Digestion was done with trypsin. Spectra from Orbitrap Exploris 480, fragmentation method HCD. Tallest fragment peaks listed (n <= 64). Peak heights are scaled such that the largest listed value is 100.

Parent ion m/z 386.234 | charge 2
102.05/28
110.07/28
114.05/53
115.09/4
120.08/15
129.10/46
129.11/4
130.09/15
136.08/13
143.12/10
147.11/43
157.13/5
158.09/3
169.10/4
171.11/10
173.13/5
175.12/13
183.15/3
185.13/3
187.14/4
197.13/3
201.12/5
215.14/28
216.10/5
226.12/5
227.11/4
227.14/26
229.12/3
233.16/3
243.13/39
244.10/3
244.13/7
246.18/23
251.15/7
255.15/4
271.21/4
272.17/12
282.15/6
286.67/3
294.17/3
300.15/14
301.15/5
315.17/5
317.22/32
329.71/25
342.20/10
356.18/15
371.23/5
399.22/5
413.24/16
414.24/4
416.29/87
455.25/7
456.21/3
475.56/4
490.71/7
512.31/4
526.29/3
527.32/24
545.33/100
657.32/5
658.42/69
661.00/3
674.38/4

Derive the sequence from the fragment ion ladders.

Neutral precursor mass: 770.453 Da, from m/z 386.234 at charge 2+.

y fragments, read from the C-terminus, starting with one water and one proton (19.018):
y1 147.11: +128.09 = K
y2 246.18: +99.07 = V
y3 317.22: +71.04 = A
y4 416.29: +99.07 = V
y5 545.33: +129.04 = E
y6 658.42: +113.09 = L/I
From the end of the y ladder to the whole peptide (MH+): 113.04 = A with the terminal +42.01

Start at 1.007 (a proton) and follow the b series from the N-terminus:
b1 114.05: +113.04 = A with the terminal +42.01
b2 227.14: +113.09 = L/I
b3 356.18: +129.04 = E
b4 455.25: +99.07 = V
b5 526.29: +71.04 = A
Between the last b ion and the whole peptide (MH+ - H2O): 227.16 = a gap that may be K + V (this step gives no order)

This spectrum was matched to (+42.01)-ALEVAVK, which has a computed mass of 770.454 Da. The mass differences alone cannot distinguish L from I.

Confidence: 0.99
Identified fragments:
ion	m/z
imm(E)	102.05
b1	114.05
y1-H2O	129.10
y1-NH3	130.09
VA-CO internal	143.12
y1	147.11
VA internal	171.11
EV-CO internal	201.12
LE-CO internal	215.14
b2	227.14
EV internal	229.12
LE internal	243.13
y2	246.18
EVA-H2O internal	282.15
EVA internal	300.15
y3	317.22
y6++	329.71
LEV internal	342.20
b3	356.18
EVAV internal	399.22
LEVA internal	413.24
y4	416.29
b4	455.25
b5	526.29
y5-H2O	527.32
y5	545.33
y6	658.42